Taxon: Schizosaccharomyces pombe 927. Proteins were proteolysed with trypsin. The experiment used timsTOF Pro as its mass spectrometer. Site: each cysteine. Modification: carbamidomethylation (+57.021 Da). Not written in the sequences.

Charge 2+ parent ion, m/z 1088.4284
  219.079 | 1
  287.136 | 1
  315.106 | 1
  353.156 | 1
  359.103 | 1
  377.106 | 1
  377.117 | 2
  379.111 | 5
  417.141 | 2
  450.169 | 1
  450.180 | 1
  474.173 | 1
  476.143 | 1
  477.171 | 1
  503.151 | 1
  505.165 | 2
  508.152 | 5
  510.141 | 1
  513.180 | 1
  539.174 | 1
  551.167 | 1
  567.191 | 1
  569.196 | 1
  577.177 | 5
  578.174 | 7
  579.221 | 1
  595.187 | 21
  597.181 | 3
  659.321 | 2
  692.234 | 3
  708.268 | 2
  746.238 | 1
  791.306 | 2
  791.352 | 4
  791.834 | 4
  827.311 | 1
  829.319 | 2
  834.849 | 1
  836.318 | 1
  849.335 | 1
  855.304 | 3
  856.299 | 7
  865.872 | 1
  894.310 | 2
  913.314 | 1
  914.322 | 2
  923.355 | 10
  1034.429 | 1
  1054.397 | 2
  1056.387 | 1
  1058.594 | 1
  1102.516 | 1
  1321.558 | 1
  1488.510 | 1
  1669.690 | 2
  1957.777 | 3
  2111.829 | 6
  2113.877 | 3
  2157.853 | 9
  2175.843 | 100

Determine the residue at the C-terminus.
Arginine (R)

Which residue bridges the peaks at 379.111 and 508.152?
It works out to 129.041, which fits glutamate (E) (residue mass 129.043).

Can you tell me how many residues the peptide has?
18 amino acid residues.

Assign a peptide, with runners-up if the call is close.
#1 M[+15.9949]ACESPYGPIMSQEECDR | 99%

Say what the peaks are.
219.079 is b2+ | 379.111 is b3+ | 450.180 is y3+ | 508.152 is b4+ | 567.191 is a5+ | 577.177 is b5-H2O+ | 579.221 is y4+ | 595.187 is b5+ | 659.321 is internal-PYGPIM | 692.234 is b6+ | 708.268 is y5+ | 791.306 is b7-CH4SO+ | 791.352 is y13++ | 827.311 is a7+ | 834.849 is y14++ | 836.318 is y6+ | 855.304 is b7+ | 894.310 is b8-H2O+ | 923.355 is y7+ | 1054.397 is y8+ | 1321.558 is y11+ | 1957.777 is y16+ | 2175.843 is parent+